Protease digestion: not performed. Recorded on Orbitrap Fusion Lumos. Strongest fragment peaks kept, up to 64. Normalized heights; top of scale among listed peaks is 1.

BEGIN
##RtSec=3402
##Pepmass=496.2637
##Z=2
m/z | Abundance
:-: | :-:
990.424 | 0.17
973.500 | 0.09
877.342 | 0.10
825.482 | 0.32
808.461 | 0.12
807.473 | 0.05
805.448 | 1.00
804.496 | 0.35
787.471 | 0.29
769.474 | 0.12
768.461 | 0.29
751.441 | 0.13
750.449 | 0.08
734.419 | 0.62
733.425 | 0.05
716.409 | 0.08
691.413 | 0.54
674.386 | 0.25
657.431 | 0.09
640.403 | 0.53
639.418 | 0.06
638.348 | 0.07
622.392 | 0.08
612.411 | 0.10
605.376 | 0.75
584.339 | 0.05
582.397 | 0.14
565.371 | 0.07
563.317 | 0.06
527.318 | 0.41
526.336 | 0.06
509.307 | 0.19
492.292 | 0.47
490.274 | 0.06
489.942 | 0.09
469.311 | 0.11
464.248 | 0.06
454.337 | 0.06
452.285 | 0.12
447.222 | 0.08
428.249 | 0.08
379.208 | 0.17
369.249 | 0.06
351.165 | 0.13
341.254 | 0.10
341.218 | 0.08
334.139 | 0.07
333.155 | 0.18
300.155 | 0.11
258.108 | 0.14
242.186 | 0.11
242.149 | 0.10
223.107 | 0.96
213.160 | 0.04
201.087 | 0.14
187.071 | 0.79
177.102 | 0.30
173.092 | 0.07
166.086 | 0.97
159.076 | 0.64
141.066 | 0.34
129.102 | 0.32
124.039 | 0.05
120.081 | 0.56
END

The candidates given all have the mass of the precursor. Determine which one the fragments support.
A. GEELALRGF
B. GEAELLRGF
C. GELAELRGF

B, that is, GEAELLRGF. Ion types: b and y; matched: 6 for A, 9 for B and 7 for C.

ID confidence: near certain, 99%
What each peak is: 805.448: y7 | 166.086: y1 | 223.107: y2 | 187.071: b2 | 605.376: y5 | 159.076: a2 | 734.419: y6 | 120.081: immonium F | 492.292: y4 | 379.208: y3 | 201.087: internal-EA | 258.108: b3 | 716.409: y6-H2O | 173.092: internal-EA-CO
Probably mixed in: GEIKVLQGF, 2+, precursor 495.78. Ions: 300.155: b3 | 351.165: y3 | 428.249: b4 | 464.248: y4 | 527.318: b5 | 563.317: y5 | 640.403: b6 | 691.413: y6 | 768.461: b7 | 804.496: y7 | 825.482: b8